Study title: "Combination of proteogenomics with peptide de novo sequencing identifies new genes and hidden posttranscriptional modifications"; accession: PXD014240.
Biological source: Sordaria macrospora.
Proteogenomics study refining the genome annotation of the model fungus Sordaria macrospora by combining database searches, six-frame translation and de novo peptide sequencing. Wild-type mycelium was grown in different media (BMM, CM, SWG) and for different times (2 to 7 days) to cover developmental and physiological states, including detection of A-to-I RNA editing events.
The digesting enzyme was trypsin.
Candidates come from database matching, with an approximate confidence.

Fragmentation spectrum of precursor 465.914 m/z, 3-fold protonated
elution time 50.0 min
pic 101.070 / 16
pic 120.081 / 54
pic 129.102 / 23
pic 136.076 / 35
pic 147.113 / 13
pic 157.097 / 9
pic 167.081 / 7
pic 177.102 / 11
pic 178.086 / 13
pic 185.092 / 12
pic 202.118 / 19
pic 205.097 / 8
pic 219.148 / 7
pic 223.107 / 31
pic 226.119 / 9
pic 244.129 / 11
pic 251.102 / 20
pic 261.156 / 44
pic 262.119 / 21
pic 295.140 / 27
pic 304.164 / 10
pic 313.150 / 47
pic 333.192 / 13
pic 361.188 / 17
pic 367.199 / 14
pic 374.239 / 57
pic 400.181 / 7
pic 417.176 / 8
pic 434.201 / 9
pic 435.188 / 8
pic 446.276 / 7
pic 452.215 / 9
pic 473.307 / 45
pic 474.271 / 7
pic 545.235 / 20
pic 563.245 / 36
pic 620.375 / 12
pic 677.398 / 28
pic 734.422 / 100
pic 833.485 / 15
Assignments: 147.11 is y_1; 261.16 is y_2; 374.24 is y_3; 473.31 is y_4; 620.38 is y_5; 677.40 is y_6; 734.42 is y_7; 833.49 is y_8; 251.10 is b_2; 435.19 is b_4; 563.25 is b_5; 129.10 is y_1-H2O; 244.13 is y_2-NH3; 417.18 is b_4-H2O; 545.24 is b_5-H2O; 223.11 is a_2; 157.10 is int. VG; 167.08 is int. SP-H2O; 177.10 is int. GF-CO; 185.09 is int. SP; 205.10 is int. GF; 262.12 is int. GGF; 295.14 is int. PSQ-H2O; 304.16 is int. GFV; 313.15 is int. PSQ; 361.19 is int. VGGF; 400.18 is int. SPSQ; 474.27 is int. FVLN; 101.07 is Imm-Q; 120.08 is Imm-F; 136.08 is Imm-Y
Rank 1: YSPSQVGGFVLNK (0.99)
Mods: none
Backbone bonds with an ion: 10 of 12
From protein: Iron-sulfur cluster biogenesis chaperone, mitochondrial (SMACR_03781, A0A8S8ZHR6)
Location: 153-165
Residues the ladder does not order: Y1-S2, P3-S4